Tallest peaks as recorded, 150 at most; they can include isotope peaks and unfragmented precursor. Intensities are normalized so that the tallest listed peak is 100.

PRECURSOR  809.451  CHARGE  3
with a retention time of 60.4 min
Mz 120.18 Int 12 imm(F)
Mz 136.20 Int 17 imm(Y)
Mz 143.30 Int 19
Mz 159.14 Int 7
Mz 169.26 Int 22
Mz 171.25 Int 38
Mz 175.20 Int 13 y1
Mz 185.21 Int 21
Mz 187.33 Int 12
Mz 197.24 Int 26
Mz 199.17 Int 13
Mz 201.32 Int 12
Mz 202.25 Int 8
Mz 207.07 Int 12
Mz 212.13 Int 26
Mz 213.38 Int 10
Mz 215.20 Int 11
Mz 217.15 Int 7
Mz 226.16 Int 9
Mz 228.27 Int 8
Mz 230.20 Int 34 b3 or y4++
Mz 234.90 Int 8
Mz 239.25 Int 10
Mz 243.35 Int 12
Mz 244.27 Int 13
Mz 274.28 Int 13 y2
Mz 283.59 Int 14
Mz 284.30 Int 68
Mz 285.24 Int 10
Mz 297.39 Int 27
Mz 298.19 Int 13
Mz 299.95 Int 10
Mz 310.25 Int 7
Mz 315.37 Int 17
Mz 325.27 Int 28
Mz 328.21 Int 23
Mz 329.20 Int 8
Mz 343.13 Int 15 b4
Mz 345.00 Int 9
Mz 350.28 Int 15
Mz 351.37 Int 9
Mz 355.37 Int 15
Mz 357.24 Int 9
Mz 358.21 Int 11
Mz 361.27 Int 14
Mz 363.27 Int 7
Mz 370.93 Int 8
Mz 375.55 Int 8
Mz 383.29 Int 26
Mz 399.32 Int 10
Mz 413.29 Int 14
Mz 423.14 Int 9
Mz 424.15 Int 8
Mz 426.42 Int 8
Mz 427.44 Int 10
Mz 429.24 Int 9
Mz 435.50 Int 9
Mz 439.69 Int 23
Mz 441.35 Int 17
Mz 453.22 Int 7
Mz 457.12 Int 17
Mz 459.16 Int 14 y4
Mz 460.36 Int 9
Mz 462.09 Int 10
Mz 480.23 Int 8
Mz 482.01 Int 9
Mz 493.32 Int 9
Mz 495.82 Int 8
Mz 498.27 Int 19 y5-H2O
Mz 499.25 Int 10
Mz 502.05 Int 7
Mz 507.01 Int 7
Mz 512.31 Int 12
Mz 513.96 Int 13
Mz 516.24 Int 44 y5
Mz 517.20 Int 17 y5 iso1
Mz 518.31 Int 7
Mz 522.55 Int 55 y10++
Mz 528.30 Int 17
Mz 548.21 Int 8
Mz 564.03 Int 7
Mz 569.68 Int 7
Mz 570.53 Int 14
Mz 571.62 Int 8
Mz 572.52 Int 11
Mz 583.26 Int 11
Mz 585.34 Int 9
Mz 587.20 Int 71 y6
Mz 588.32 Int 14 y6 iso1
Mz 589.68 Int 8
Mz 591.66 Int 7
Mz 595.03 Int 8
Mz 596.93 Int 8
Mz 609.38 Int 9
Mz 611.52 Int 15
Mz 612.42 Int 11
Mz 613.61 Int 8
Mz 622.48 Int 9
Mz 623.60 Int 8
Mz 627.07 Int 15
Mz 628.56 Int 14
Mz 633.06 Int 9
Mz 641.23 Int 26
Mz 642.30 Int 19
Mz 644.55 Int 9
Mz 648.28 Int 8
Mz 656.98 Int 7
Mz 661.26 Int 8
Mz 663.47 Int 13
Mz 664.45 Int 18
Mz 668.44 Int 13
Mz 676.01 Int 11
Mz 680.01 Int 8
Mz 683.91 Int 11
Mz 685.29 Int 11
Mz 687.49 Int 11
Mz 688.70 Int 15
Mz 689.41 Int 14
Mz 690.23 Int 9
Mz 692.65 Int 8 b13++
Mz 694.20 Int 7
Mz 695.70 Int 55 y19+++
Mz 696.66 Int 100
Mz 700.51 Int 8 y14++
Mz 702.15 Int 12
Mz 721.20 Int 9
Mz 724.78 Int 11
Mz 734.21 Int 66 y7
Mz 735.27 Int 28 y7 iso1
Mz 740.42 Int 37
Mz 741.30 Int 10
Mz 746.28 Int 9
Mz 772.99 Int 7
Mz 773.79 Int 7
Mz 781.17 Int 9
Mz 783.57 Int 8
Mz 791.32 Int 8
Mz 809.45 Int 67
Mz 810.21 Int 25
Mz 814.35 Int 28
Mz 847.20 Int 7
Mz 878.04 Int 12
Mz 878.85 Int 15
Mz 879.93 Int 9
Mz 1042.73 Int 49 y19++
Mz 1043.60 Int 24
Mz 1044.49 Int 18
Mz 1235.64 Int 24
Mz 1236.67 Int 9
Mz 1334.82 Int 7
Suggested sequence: GATIPYRPK[+43.0058]PASTPVIFAGGQVR
Conf.: 0.85
Other candidates: none in contention
PTMs: carbamylation on K9; Chemical formula: C110H176N32O30; Calculated monoisotopic mass: 2425.3230 Da; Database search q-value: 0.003; From protein: Pcbp3 protein (Pcbp3, Q8CFQ6); Protein positions: 173-195; Residues whose order the peaks leave open: G1-I4, P5-K9, P10-T13, P14-I16, G20-Q21

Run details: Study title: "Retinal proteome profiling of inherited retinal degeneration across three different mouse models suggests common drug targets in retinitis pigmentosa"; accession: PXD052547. Source organism: Mus musculus. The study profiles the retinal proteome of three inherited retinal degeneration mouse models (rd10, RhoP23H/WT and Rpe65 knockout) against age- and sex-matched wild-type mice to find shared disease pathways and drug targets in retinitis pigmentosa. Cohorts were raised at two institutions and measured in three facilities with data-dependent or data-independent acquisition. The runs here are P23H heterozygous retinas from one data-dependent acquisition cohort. Recorded for this sample: material: retina; genotype: RhoP23H/WT heterozygous; health: retinitis pigmentosa model (autosomal dominant). Digestion of the proteins employed trypsin. MS2 spectra: HCD, acquired on Orbitrap Fusion Lumos. Fragment masses are of low resolution, good to about 0.5 m/z.